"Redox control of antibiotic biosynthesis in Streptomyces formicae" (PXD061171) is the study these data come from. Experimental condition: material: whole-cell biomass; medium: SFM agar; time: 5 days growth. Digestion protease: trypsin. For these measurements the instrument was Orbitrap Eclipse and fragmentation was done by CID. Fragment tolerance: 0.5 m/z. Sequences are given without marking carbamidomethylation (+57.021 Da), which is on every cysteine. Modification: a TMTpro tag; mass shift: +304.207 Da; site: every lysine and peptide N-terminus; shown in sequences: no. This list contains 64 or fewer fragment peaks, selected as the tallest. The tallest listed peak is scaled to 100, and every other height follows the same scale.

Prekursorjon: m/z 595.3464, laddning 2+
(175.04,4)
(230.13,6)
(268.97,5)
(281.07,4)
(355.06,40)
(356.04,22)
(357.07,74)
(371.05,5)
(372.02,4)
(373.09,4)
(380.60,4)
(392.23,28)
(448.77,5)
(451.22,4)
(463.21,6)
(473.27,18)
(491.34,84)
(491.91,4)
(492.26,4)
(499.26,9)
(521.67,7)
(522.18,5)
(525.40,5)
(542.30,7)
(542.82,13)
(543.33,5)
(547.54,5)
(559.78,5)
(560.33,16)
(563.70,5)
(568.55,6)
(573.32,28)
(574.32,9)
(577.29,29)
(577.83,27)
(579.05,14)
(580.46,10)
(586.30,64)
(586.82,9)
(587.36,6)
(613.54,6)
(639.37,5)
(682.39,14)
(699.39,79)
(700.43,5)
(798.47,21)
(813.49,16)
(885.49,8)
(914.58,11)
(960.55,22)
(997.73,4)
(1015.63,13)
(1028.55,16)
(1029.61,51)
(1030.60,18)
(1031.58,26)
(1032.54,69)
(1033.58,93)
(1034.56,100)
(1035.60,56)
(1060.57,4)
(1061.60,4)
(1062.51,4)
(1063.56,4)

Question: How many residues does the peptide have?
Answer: It has 8 residues.

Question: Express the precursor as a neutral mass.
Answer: 1188.678 Da, found by subtracting 1.00728 from the m/z and multiplying the difference by 2.

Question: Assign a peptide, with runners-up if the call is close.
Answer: SVPPQTTR (0.98)

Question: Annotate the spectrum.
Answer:
ion	m/z
y1 +R	175.04
y6	699.39
y7 +V	798.47
b1 +S	392.23
b2 +V	491.34
b5 +PPQ	813.49
b6 +T	914.58
b7 +T	1015.63
y6-NH3	682.39
b2-H2O	473.27
a3	560.33
precursor-H2O^2	586.30
y6 iso1	700.43